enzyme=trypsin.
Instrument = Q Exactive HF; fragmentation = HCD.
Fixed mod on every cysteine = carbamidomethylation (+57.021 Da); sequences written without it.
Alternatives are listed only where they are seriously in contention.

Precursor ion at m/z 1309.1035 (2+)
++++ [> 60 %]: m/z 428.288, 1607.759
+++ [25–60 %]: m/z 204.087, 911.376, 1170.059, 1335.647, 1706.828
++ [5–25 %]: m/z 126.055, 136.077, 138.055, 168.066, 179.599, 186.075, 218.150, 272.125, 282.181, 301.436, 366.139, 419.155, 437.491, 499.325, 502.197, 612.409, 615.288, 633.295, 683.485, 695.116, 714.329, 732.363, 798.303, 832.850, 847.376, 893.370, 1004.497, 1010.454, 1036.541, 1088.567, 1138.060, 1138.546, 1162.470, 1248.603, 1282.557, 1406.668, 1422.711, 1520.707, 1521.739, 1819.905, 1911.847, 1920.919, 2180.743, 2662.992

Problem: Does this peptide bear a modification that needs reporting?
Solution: Yes. Modification list: oxidation on M6.

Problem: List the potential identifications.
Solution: YDPSSM[Oxidation]TIVSNASCTTNCLAPLAK, firm, 99%

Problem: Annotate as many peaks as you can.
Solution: y2 (218.150), y4 (428.288), y5 (499.325), y6 (612.409), y10 (1088.567), y11 (1248.603), y12 (1335.647), y13 (1406.668), y14 (1520.707), y15 (1607.759), y16 (1706.828), y17 (1819.905), y22²⁺ (1170.059), b7 (798.303), b8 (911.376), b9 (1010.454), b12 (1282.557), y22-CH4SO²⁺ (1138.060), b8-H2O (893.370), int PSS (272.125), int LAP (282.181), int PSSM[Oxidation]TI (633.295), Y immonium (136.077)

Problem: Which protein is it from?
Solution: Glyceraldehyde-3-phosphate dehydrogenase 2 (gapdh-2, Q5MJ86), residues 139 to 162.

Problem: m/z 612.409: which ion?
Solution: The ion at m/z 612.409 is y6, corresponding to the last 6 residues (LAPLAK), charge 1+.

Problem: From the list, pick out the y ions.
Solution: y2, y4, y5, y6, y10, y11, y12, y13, y14, y15, y16, y17 and y22.